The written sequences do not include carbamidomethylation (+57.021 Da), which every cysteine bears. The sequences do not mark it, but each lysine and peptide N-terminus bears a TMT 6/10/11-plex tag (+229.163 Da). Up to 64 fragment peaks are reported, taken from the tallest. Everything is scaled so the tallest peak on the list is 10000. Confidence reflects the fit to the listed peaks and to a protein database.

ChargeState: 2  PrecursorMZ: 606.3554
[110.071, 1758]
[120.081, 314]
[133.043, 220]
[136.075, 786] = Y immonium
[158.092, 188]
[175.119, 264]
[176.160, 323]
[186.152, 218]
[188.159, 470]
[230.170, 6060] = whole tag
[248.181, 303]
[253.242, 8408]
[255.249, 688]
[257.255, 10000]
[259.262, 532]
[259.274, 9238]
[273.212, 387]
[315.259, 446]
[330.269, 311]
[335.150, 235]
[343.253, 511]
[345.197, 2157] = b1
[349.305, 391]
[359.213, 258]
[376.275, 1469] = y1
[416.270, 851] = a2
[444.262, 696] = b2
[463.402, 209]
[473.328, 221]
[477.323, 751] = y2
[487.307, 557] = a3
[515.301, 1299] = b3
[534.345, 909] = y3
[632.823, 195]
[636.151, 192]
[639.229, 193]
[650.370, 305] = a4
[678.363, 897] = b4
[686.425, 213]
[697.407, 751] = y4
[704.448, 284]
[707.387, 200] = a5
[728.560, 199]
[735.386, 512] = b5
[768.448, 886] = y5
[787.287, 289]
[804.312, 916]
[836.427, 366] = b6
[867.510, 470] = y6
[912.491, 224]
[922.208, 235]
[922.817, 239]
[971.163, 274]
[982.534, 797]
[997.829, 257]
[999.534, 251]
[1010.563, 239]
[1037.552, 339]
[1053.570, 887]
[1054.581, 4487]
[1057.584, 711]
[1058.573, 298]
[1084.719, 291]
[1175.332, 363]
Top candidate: DVAYGTK, high, 99%
Modifications: only the fixed ones | Chemical formula: C49[13C]8H92N10[15N]2O16 | Precursor mass error: -0.1 ppm | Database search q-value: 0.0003 | Observed mass: 1210.696 Da

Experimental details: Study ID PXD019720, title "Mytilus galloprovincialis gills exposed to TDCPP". The sample material stems from Mytilus galloprovincialis. Sample details: run type: fraction series; material: gills; mixed conditions: control, solvent control (acetone) and TDCPP 10 µg/L at 7 and 28 days; extract: high pH reversed-phase peptide fraction; fraction: fraction 4. The proteins had been digested by trypsin. Which instrument? LTQ Orbitrap Elite.